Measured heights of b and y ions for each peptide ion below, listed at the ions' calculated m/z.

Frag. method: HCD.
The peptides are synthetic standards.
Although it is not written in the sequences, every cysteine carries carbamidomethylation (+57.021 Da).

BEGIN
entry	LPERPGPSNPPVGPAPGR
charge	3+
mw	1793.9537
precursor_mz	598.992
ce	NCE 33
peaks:
424.24 = 100 "y(9)++"
750.43 = 76 "y(8)"
948.49 = 60 "b(9)"
554.30 = 59 "y(6)"
497.28 = 28 "y(5)"
841.44 = 26 "y(17)++"
653.37 = 25 "y(7)"
847.48 = 22 "y(9)"
375.72 = 15 "y(8)++"
474.75 = 15 "b(9)++"
329.19 = 11 "y(3)"
523.27 = 9 "b(10)++"
496.29 = 7 "b(4)"
792.92 = 7 "y(16)++"
650.36 = 6 "b(6)"
834.45 = 6 "b(8)"
249.15 = 5 "y(5)++"
175.12 = 4 "y(1)"
571.80 = 4 "b(11)++"
211.14 = 3 "b(2)"
400.23 = 3 "y(4)"
277.66 = 2 "y(6)++"
417.73 = 2 "b(8)++"
728.39 = 2 "y(15)++"
1299.68 = 2 "y(14)"
961.52 = 1 "y(10)"
1048.55 = 1 "y(11)"
END

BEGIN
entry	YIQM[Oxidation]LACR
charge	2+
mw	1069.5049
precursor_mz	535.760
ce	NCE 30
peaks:
794.36 = 100 "y(6)"
519.27 = 46 "y(4)"
666.31 = 45 "y(5)"
406.19 = 44 "y(3)"
277.15 = 22 "b(2)"
335.15 = 22 "y(2)"
397.69 = 19 "y(6)++"
175.12 = 12 "y(1)"
405.21 = 12 "b(3)"
454.23 = 9 "y(7)++"
907.45 = 9 "y(7)"
552.25 = 5 "b(4)"
665.33 = 2 "b(5)"
END

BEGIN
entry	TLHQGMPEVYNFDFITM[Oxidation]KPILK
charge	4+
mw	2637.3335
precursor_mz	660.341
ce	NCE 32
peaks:
668.32 = 100 "b(6)"
894.41 = 61 "b(8)"
470.33 = 51 "y(4)"
823.44 = 49 "y(13)++"
846.51 = 48 "y(7)"
537.28 = 42 "b(5)"
741.90 = 37 "y(12)++"
684.88 = 30 "y(11)++"
147.11 = 23 "y(1)"
260.20 = 21 "y(2)"
993.48 = 21 "b(9)"
352.20 = 18 "b(3)"
872.97 = 18 "y(14)++"
959.60 = 18 "y(8)"
553.84 = 16 "y(9)++"
447.71 = 15 "b(8)++"
598.43 = 15 "y(5)"
611.35 = 14 "y(10)++"
1221.69 = 14 "y(10)"
383.19 = 13 "b(7)++"
657.68 = 13 "y(16)+++"
1106.66 = 13 "y(9)"
745.46 = 12 "y(6)"
423.76 = 10 "y(7)++"
986.02 = 9 "y(16)++"
497.24 = 7 "b(9)++"
187.14 = 6 "y(3)++"
937.49 = 6 "y(15)++"
1368.76 = 6 "y(11)"
334.66 = 4 "b(6)++"
215.14 = 3 "b(2)"
373.28 = 2 "y(3)"
549.29 = 2 "y(13)+++"
765.37 = 2 "b(7)"
1482.80 = 2 "y(12)"
269.14 = 1 "b(5)++"
373.24 = 1 "y(6)++"
1156.55 = 1 "b(10)"
END

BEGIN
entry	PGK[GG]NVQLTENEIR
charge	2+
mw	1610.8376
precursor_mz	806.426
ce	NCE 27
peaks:
1002.52 = 100 "y(8)"
761.38 = 59 "y(6)"
1215.63 = 59 "y(10)"
874.46 = 57 "y(7)"
610.33 = 44 "b(5)"
1101.59 = 42 "y(9)"
397.22 = 35 "b(3)"
729.39 = 32 "y(11)++"
511.26 = 27 "b(4)"
288.20 = 25 "y(2)"
757.90 = 25 "y(12)++"
851.47 = 20 "b(7)"
660.33 = 18 "y(5)"
738.39 = 17 "b(6)"
175.12 = 15 "y(1)"
531.29 = 12 "y(4)"
1324.65 = 11 "b(11)"
952.52 = 10 "b(8)"
1081.56 = 8 "b(9)"
417.25 = 6 "y(3)"
1437.73 = 6 "b(12)"
1195.61 = 4 "b(10)"
1514.79 = 4 "y(12)"
END

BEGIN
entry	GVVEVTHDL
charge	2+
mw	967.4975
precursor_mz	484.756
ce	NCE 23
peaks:
713.35 = 100 "y(6)"
406.71 = 94 "y(7)++"
812.41 = 90 "y(7)"
584.30 = 67 "y(5)"
157.10 = 43 "b(2)"
484.28 = 40 "b(5)"
485.24 = 36 "y(4)"
256.17 = 32 "b(3)"
385.21 = 17 "b(4)"
384.19 = 8 "y(3)"
837.41 = 5 "b(8)"
132.10 = 4 "y(1)"
247.13 = 3 "y(2)"
722.38 = 2 "b(7)"
END

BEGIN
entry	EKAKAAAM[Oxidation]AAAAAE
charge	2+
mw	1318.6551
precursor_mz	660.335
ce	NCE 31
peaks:
515.77 = 100 "b(11)++"
551.29 = 77 "b(12)++"
480.25 = 61 "b(10)++"
219.10 = 57 "y(2)"
148.06 = 44 "y(1)"
1030.54 = 29 "b(11)"
586.81 = 26 "b(13)++"
959.50 = 19 "b(10)"
1101.57 = 19 "b(12)"
444.73 = 18 "b(9)++"
290.13 = 14 "y(3)"
361.17 = 13 "y(4)"
599.35 = 12 "b(6)"
888.46 = 11 "b(9)"
670.39 = 8 "b(7)"
817.42 = 8 "b(8)"
1062.52 = 6 "y(12)"
258.14 = 5 "b(2)"
END

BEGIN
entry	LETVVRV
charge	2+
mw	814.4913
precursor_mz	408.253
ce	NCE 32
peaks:
573.37 = 100 "y(5)"
702.41 = 34 "y(6)"
373.26 = 20 "y(3)"
243.13 = 19 "b(2)"
472.32 = 16 "y(4)"
274.19 = 9 "y(2)"
344.18 = 2 "b(3)"
118.09 = 1 "y(1)"
END

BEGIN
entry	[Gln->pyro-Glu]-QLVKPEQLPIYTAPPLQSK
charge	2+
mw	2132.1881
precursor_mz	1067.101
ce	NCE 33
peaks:
669.39 = 100 "y(6)"
1214.68 = 20 "y(11)"
572.34 = 13 "y(5)"
740.43 = 11 "y(7)"
919.52 = 9 "b(8)"
678.38 = 8 "b(6)"
234.14 = 7 "y(2)"
362.20 = 7 "y(3)"
841.48 = 7 "y(8)"
1681.92 = 7 "y(15)"
1004.54 = 6 "y(9)"
1464.81 = 6 "b(13)"
806.44 = 4 "b(7)"
1129.66 = 4 "b(10)"
549.34 = 3 "b(5)"
905.51 = 3 "y(16)++"
1327.76 = 3 "y(12)"
147.11 = 2 "y(1)"
452.29 = 2 "b(4)"
475.29 = 2 "y(4)"
508.79 = 1 "b(9)++"
1292.72 = 1 "b(11)"
1393.77 = 1 "b(12)"
END

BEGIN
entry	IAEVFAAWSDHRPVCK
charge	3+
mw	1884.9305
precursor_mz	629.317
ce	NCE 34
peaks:
185.13 = 100 "b(2)"
796.42 = 86 "y(6)"
737.36 = 67 "y(12)++"
998.48 = 51 "y(8)"
663.82 = 47 "y(11)++"
314.17 = 46 "b(3)"
147.11 = 42 "y(1)"
886.93 = 40 "y(15)++"
1184.56 = 37 "y(9)"
628.30 = 36 "y(10)++"
851.41 = 34 "y(14)++"
503.26 = 31 "y(4)"
786.89 = 28 "y(13)++"
592.79 = 27 "y(9)++"
1255.60 = 26 "y(10)"
307.14 = 23 "y(2)"
911.45 = 18 "y(7)"
1326.64 = 15 "y(11)"
398.72 = 14 "y(6)++"
659.37 = 13 "y(5)"
499.75 = 8 "y(8)++"
413.24 = 5 "b(4)"
631.34 = 4 "b(6)"
692.34 = 4 "b(12)++"
END

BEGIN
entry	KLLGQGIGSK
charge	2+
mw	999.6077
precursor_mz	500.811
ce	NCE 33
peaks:
759.44 = 100 "y(8)"
646.35 = 61 "y(7)"
872.52 = 46 "y(9)"
291.17 = 33 "y(3)"
461.27 = 26 "y(5)"
147.11 = 14 "y(1)"
242.19 = 14 "b(2)"
234.14 = 10 "y(2)"
355.27 = 10 "b(3)"
404.25 = 10 "y(4)"
589.33 = 7 "y(6)"
854.51 = 6 "b(9)"
597.37 = 4 "b(6)"
710.46 = 4 "b(7)"
767.48 = 3 "b(8)"
412.29 = 1 "b(4)"
END

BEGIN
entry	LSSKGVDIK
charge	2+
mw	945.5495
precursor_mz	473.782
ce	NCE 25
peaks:
474.29 = 100 "y(4)"
260.20 = 69 "y(2)"
687.37 = 59 "b(7)"
417.24 = 13 "y(8)++"
147.11 = 10 "y(1)"
746.44 = 10 "y(7)"
373.72 = 7 "y(7)++"
531.31 = 7 "y(5)"
833.47 = 6 "y(8)"
201.12 = 5 "b(2)"
800.45 = 4 "b(8)"
416.25 = 2 "b(4)"
572.34 = 2 "b(6)"
659.41 = 2 "y(6)"
473.27 = 1 "b(5)"
END

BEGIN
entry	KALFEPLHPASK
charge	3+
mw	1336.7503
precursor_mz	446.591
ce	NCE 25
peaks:
402.23 = 100 "y(4)"
749.43 = 58 "y(7)"
375.22 = 50 "y(7)++"
605.33 = 45 "y(11)++"
799.47 = 36 "b(7)"
589.33 = 30 "b(5)"
468.77 = 28 "b(8)++"
569.82 = 27 "y(10)++"
539.29 = 26 "y(5)"
270.15 = 24 "y(5)++"
513.27 = 21 "y(9)++"
878.47 = 14 "y(8)"
1025.54 = 12 "y(9)"
234.14 = 11 "y(2)"
460.29 = 11 "b(4)"
596.33 = 10 "b(11)++"
147.11 = 8 "y(1)"
200.14 = 8 "b(2)"
201.62 = 7 "y(4)++"
652.38 = 7 "y(6)"
305.18 = 6 "y(3)"
686.39 = 6 "b(6)"
936.53 = 6 "b(8)"
313.22 = 5 "b(3)"
439.74 = 4 "y(8)++"
552.81 = 4 "b(10)++"
295.17 = 3 "b(5)++"
343.70 = 3 "b(6)++"
517.30 = 1 "b(9)++"
END

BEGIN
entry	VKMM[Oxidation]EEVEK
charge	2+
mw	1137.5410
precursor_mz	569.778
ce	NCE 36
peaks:
911.38 = 100 "y(7)"
520.24 = 86 "y(8)++"
147.11 = 43 "y(1)"
780.34 = 32 "y(6)"
228.17 = 30 "b(2)"
276.16 = 28 "y(2)"
375.22 = 24 "y(3)"
633.31 = 24 "y(5)"
764.33 = 21 "b(6)"
504.27 = 14 "y(4)"
359.21 = 12 "b(3)"
863.40 = 9 "b(7)"
1039.48 = 8 "y(8)"
635.29 = 5 "b(5)"
992.44 = 5 "b(8)"
456.20 = 1 "y(7)++"
END

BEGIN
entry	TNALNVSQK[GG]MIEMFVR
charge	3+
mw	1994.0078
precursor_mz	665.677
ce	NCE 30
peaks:
681.34 = 100 "y(5)"
216.10 = 98 "b(2)"
794.42 = 82 "y(6)"
925.46 = 75 "y(7)"
287.14 = 72 "b(3)"
552.30 = 48 "y(4)"
798.41 = 31 "y(12)++"
691.85 = 29 "y(10)++"
421.26 = 28 "y(3)"
890.47 = 24 "y(14)++"
1167.60 = 24 "y(8)"
1382.69 = 24 "y(10)"
175.12 = 23 "y(1)"
741.38 = 20 "y(11)++"
854.95 = 20 "y(13)++"
584.30 = 17 "y(8)++"
613.33 = 14 "b(6)"
274.19 = 11 "y(2)"
648.33 = 11 "y(9)++"
1295.66 = 9 "y(9)"
400.22 = 8 "b(4)"
535.78 = 8 "b(9)++"
514.26 = 5 "b(5)"
828.42 = 5 "b(8)"
947.49 = 5 "y(15)++"
1070.56 = 5 "b(9)"
397.72 = 3 "y(6)++"
END